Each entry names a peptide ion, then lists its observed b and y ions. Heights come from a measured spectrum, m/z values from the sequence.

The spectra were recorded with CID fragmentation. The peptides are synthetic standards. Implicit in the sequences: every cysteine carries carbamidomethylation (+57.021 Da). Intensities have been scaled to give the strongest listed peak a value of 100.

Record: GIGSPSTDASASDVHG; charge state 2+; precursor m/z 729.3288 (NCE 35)
213.098 , 3 y2
228.134 , 1 b3
312.167 , 8 y3
315.166 , 13 b4
372.170 , 1 y8(2+)
412.219 , 2 b5
427.194 , 5 y4
480.207 , 1 y10(2+)
499.251 , 2 b6
514.226 , 10 y5
572.249 , 100 y12(2+)
585.263 , 12 y6
600.299 , 5 b7
615.765 , 20 y13(2+)
644.276 , 26 y14(2+)
672.295 , 20 y7
691.813 , 19 b15(2+)
700.818 , 3 y15(2+)
715.326 , 4 b8
743.332 , 14 y8
786.363 , 4 b9
858.359 , 13 y9
873.395 , 4 b10
944.432 , 3 b11
959.406 , 9 y10
1031.464 , 1 b12
1046.438 , 7 y11
1143.491 , 96 y12
1146.491 , 11 b13
1230.523 , 2 y13
1245.559 , 4 b14
1287.545 , 7 y14

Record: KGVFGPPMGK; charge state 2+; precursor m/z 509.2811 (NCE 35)
147.113 , 2 y1
186.124 , 7 b2
204.134 , 10 y2
245.145 , 2 b5(2+)
265.144 , 1 y5(2+)
285.192 , 9 b3
293.655 , 1 y6(2+)
293.671 , 1 b6(2+)
335.175 , 5 y3
342.197 , 2 b7(2+)
367.189 , 1 y7(2+)
407.718 , 1 b8(2+)
416.723 , 3 y8(2+)
432.228 , 36 y4
432.261 , 36 b4
436.228 , 2 b9(2+)
445.234 , 3 y9(2+)
489.282 , 15 b5
529.280 , 26 y5
586.302 , 58 y6
586.335 , 58 b6
683.388 , 4 b7
733.370 , 53 y7
814.428 , 31 b8
832.439 , 16 y8
871.449 , 21 b9
889.460 , 100 y9

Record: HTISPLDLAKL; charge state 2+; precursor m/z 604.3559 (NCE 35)
239.114 , 38 b2
260.197 , 27 y2
268.645 , 2 b5(2+)
280.176 , 1 y5(2+)
325.187 , 1 b6(2+)
331.234 , 6 y3
336.718 , 1 y6(2+)
352.198 , 5 b3
382.701 , 5 b7(2+)
385.245 , 1 y7(2+)
439.230 , 19 b4
439.243 , 19 b8(2+)
444.318 , 38 y4
474.761 , 7 b9(2+)
485.303 , 1 y9(2+)
536.283 , 4 b5
538.809 , 42 b10(2+)
559.345 , 8 y5
649.367 , 5 b6
672.429 , 1 y6
764.394 , 36 b7
769.482 , 14 y7
856.514 , 30 y8
877.478 , 16 b8
948.515 , 100 b9
969.598 , 73 y9
1070.646 , 34 y10
1076.610 , 6 b10

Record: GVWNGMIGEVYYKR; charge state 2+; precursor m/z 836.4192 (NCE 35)
303.214 , 7 y2
343.176 , 3 b3
457.219 , 7 b4
466.277 , 12 y3
514.241 , 7 b5
514.282 , 7 y8(2+)
608.313 , 23 y10(2+)
629.341 , 29 y4
645.281 , 5 b6
665.335 , 27 y11(2+)
728.409 , 30 y5
749.363 , 16 b13(2+)
758.365 , 85 b7
758.374 , 85 y12(2+)
807.909 , 90 y13(2+)
815.387 , 16 b8
857.452 , 13 y6
914.473 , 100 y7
944.429 , 5 b9
1027.557 , 54 y8
1043.498 , 7 b10
1158.598 , 15 y9
1206.561 , 2 b11
1215.619 , 35 y10
1329.662 , 12 y11
1369.625 , 9 b12
1497.719 , 8 b13
1515.741 , 2 y12

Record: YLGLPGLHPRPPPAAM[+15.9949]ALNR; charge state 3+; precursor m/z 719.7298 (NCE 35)
237.145 , 1 y4(2+)
277.155 , 28 b2
289.162 , 3 y2
334.176 , 68 b3
346.181 , 2 y6(2+)
402.246 , 5 y3
426.242 , 1 b8(2+)
430.226 , 5 y8(2+)
447.260 , 21 b4
473.283 , 2 y4
478.753 , 4 y9(2+)
527.279 , 38 y10(2+)
544.313 , 5 b5
552.819 , 6 b10(2+)
601.334 , 10 b6
601.346 , 10 b11(2+)
605.330 , 3 y11(2+)
620.318 , 6 y5
653.856 , 87 y12(2+)
691.356 , 6 y6
698.398 , 100 b13(2+)
714.419 , 1 b7
762.393 , 2 y7
769.436 , 3 b15(2+)
778.928 , 10 y14(2+)
807.438 , 22 y15(2+)
842.953 , 2 b16(2+)
851.477 , 20 b8
859.445 , 4 y8
878.472 , 29 b17(2+)
912.507 , 13 y17(2+)
935.014 , 2 b18(2+)
948.530 , 7 b9
956.498 , 2 y9
992.035 , 4 b19(2+)
997.559 , 4 y19(2+)
1053.551 , 9 y10
1104.631 , 14 b10
1201.684 , 1 b11
1209.652 , 1 y11
1306.705 , 1 y12
1466.827 , 1 b14
1537.864 , 1 b15
1556.848 , 1 y14